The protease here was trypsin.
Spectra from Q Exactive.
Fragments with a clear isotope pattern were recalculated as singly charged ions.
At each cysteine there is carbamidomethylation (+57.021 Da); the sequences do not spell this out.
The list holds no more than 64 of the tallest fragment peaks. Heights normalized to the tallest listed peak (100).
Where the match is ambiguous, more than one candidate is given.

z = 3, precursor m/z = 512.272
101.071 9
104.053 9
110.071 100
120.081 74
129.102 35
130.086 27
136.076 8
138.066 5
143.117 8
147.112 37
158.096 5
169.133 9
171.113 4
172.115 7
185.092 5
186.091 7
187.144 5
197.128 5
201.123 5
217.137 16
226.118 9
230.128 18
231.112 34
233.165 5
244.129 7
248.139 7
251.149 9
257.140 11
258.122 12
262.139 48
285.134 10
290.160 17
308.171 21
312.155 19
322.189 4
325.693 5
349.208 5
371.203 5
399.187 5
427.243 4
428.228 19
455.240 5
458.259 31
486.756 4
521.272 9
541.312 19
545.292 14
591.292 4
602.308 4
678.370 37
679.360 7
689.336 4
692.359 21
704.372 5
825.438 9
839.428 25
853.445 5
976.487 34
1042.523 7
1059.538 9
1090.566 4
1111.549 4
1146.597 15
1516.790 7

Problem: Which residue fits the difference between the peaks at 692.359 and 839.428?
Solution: The two peaks differ by 147.069; this matches phenylalanine (F), residue mass 147.068.

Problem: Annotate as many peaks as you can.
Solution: 147.112 (y1), 262.139 (y2), 458.259 (y4), 545.292 (y5), 692.359 (y6), 839.428 (y7), 976.487 (y8), 1146.597 (y10), 129.102 (y1-H2O), 130.086 (y1-NH3), 244.129 (y2-H2O), 258.122 (b2-H2O), 371.203 (b3-H2O), 428.228 (b4-H2O), 541.312 (b5-H2O), 678.370 (b6-H2O), 679.360 (b6-NH3), 825.438 (b7-H2O), 486.756 (b8-H2O++), 1059.538 (b9-H2O), 101.071 (a1), 248.139 (a2), 143.117 (internal-IG-CO), 169.133 (internal-PV-CO), 171.113 (internal-IG), 185.092 (internal-SP), 197.128 (internal-PV), 251.149 (internal-LH), 257.140 (internal-HF-CO), 285.134 (internal-HF), 308.171 (internal-GLH), 312.155 (internal-PVD), 399.187 (internal-SPVD), 455.240 (internal-GLHF), 110.071 (imm. H), 120.081 (imm. F)

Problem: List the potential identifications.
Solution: QFIGLHFFSPVDK
Certainty: 99%